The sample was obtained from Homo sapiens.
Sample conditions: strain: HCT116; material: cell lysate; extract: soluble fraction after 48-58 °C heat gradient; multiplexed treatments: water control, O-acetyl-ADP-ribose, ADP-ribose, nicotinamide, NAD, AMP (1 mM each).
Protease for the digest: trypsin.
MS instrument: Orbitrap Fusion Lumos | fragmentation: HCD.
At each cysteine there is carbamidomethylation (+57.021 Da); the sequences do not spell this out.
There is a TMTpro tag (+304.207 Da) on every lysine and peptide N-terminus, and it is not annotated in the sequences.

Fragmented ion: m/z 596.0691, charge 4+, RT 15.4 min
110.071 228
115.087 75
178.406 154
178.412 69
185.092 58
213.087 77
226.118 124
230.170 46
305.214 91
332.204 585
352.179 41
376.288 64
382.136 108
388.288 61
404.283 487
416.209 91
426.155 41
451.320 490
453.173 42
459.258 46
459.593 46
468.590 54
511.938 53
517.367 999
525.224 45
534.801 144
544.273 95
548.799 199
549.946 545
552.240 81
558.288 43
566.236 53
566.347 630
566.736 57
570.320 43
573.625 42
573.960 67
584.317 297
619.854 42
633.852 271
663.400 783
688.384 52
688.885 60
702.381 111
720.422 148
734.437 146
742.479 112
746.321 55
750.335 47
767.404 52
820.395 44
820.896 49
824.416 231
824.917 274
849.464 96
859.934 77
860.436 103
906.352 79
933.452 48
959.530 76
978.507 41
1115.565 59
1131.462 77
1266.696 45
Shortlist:
1. VLPQCGHAVHEDAPDK	very high
Precursor mass error: +0.8 ppm
Bonds covered: 13 of 15
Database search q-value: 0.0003
Measured neutral mass: 2380.247 Da
Order not fixed by the main ion series: P3-Q4, C5-G6
Identified fragments: 451.320 = y1; 566.347 = y2; 663.400 = y3; 332.204 = y3 2+; 734.437 = y4; 849.464 = y5; 978.507 = y6; 1115.565 = y7; 558.288 = y7 2+; 820.395 = y12 2+; 404.283 = b1; 517.367 = b2; 742.479 = b4; 959.530 = b6; 548.799 = b7 2+; 584.317 = b8 2+; 1266.696 = b9; 633.852 = b9 2+; 702.381 = b10 2+; 468.590 = b10 3+; 824.416 = b12 2+; 549.946 = b12 3+; 859.934 = b13 2+; 573.625 = b13 3+; 376.288 = a1; 185.092 = internal-PD-CO; 213.087 = internal-PD; 226.118 = internal-PQ; 382.136 = internal-HED; 426.155 = internal-CGHA; 453.173 = internal-HEDA; 110.071 = H immonium; 305.214 = intact tag; 573.960 = b13 3+ isotope; 820.896 = y12 2+ isotope; 824.917 = b12 2+ isotope; 860.436 = b13 2+ isotope